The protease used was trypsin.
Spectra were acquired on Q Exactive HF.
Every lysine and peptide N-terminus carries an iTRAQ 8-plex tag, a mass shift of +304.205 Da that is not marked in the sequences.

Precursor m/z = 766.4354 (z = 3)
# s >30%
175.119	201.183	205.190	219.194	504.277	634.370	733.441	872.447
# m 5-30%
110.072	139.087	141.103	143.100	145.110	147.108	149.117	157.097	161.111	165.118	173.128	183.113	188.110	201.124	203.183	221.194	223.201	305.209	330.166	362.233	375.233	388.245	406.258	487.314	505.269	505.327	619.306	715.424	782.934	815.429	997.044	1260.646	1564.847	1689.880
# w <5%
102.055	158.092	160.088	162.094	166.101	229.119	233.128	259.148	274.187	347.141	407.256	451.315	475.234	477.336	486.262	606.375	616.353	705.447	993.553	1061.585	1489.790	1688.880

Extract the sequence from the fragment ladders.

The precursor is at m/z 766.4354, its charge is 3+, and its neutral mass is 2296.284 Da.

y series | from C-terminus | start H2O + H+ (19.018):
y1 175.119: +156.101 = R
y2 274.187: +99.068 = V
y3 375.233: +101.046 = T
y4 504.277: +129.044 = E
y5 619.306: +115.029 = D
y7 815.429: +196.123 = possibly P + V
y8 872.447: +57.018 = G
y? 1564.847: +692.400 = an unread stretch
From the last y ion to the intact peptide (MH+): 732.44 = an unread stretch

For the b series, read from the N-terminus and start from a proton (1.007):
b1 406.258: +405.251 = T with the terminal +304.21
b2 505.327: +99.069 = V
b3 634.370: +129.043 = E
b4 733.441: +99.071 = V
b6 993.553: +260.112 = possibly L/I + M(+15.99), or P + Y

b 993.553 plus y 872.447 differs from the neutral mass plus two protons by 432.30 = K(+304.21)

Putting the steps together: TVEV[gap 260.112]KG[gap 196.123]DETVR. This is not a full sequence.

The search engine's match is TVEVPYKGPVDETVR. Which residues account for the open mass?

Gap 260.112 -> PY (260.116)
Gap 196.123 -> PV (196.121)
Its calculated mass is 2296.289 Da, and the precursor gives 2296.284.

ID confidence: 0.99
Fragment matches:
- 102.055: imm E
- 158.092: y1-NH3+
- 175.119: y1+
- 274.187: y2+
- 330.166: ETV internal
- 375.233: y3+
- 406.258: b1+
- 477.336: a2+
- 486.262: y4-H2O+
- 487.314: b2-H2O+
- 504.277: y4+
- 505.327: b2+
- 606.375: a3+
- 616.353: b3-H2O+
- 619.306: y5+
- 634.370: b3+
- 705.447: a4+
- 715.424: b4-H2O+
- 733.441: b4+
- 782.934: y11++
- 815.429: y7+
- 872.447: y8+
- 993.553: b6+
- 1564.847: y11+